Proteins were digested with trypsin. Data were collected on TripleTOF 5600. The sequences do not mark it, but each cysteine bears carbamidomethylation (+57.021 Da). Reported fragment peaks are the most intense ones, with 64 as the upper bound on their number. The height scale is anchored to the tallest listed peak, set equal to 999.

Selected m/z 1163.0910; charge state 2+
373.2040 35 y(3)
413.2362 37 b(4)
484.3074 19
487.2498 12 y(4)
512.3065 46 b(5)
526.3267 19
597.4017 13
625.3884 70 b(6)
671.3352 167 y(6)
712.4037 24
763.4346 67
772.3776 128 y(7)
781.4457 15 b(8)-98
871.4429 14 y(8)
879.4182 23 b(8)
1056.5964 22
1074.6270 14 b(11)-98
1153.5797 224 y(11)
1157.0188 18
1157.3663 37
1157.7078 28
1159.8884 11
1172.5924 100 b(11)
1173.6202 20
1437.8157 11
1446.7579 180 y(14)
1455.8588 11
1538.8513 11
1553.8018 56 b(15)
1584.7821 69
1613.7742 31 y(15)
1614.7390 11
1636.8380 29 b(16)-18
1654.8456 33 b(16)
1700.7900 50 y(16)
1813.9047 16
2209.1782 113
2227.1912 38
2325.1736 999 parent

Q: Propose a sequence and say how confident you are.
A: VLEAVLSS[+79.9663]PPVPNAVTPSNPEK (fairly high)

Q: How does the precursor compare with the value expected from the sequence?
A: The computed m/z is 1163.0905; the error is therefore +0.4 ppm.